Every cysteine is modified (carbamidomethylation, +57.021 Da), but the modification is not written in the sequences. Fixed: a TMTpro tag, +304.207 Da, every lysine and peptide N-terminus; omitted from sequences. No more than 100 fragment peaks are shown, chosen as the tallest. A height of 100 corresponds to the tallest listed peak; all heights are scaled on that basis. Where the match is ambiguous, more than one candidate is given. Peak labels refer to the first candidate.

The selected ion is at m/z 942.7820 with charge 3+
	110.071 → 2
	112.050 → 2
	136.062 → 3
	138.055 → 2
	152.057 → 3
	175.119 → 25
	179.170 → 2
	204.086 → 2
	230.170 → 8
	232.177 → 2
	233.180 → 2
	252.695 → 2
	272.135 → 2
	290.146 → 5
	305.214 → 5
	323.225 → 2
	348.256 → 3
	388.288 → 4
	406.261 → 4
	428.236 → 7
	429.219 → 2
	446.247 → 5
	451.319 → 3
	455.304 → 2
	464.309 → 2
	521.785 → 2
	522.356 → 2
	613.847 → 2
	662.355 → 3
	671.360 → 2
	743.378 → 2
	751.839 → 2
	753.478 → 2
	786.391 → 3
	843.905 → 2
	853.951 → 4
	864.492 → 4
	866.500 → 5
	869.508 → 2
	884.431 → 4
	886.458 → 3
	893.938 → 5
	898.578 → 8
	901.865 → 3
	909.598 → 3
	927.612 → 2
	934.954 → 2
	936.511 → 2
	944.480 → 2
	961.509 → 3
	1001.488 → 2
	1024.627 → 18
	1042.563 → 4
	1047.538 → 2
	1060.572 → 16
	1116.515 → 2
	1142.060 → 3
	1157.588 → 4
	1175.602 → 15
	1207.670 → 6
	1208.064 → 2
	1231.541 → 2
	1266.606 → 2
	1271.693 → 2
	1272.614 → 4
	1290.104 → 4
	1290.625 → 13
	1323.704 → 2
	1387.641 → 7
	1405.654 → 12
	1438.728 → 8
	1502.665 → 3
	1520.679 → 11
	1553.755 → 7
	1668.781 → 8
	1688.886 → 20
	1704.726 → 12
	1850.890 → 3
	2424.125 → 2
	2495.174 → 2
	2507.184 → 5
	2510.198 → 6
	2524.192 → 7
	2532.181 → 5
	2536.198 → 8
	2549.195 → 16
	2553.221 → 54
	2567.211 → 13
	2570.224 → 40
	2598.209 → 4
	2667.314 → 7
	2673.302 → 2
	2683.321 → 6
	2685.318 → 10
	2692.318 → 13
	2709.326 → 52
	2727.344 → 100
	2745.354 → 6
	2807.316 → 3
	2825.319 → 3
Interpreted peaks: y1 = 175.119; y2-H2O = 272.135; y2 = 290.146; intact tag = 305.214; b1 = 406.261; y3-H2O = 428.236; y3-NH3 = 429.219; y3 = 446.247; b3²⁺ = 455.304; y9-H2O²⁺ = 521.785; b7-H3PO4²⁺ = 662.355; y6-H2O = 743.378; y13-H2O²⁺ = 751.839; b11-H3PO4²⁺ = 884.431; y15²⁺ = 901.865; b3 = 909.598; b12-H3PO4²⁺ = 934.954; y8-NH3 = 944.480; y8 = 961.509; b4 = 1024.627; y9-H2O = 1042.563; y9 = 1060.572; b16-H3PO4²⁺ = 1142.060; y10-H2O = 1157.588; y10 = 1175.602; y11-H2O = 1272.614; y11 = 1290.625; b7-H3PO4 = 1323.704; y12-H2O = 1387.641; y12 = 1405.654; b8-H3PO4 = 1438.728; y13-H2O = 1502.665; y13 = 1520.679; b9-H3PO4 = 1553.755; b10-H3PO4 = 1668.781; y15-H3PO4 = 1704.726
ID: TAKDS(ph)DDDDDVTVTVDRDR (confidence 0.99)
Mods: phosphorylation on S5; Elemental formula: C99[13C]14H187N28[15N]4O49P; Calculated mass: 2825.3213 Da; Mass error: +1.0 ppm; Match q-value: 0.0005; Protein match: Syntaxin-1A (Stx1a, P32851); Location: 10-28; Taxon: Rattus norvegicus; Observed mass: 2825.324 Da

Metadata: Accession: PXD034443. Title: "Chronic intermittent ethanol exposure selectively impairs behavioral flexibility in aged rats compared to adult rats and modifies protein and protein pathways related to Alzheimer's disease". Source organism: Rattus norvegicus. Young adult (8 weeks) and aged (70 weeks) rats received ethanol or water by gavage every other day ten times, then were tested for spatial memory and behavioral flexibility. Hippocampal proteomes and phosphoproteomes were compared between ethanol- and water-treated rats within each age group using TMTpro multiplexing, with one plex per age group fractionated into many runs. Sample details: material: hippocampus; time: aged (70 weeks old at start); extract: phosphopeptide enrichment; tmt mix: ethanol gavage and water gavage rats; fraction: 11. The proteins were cleaved with trypsin. The instrument used was Q Exactive HF.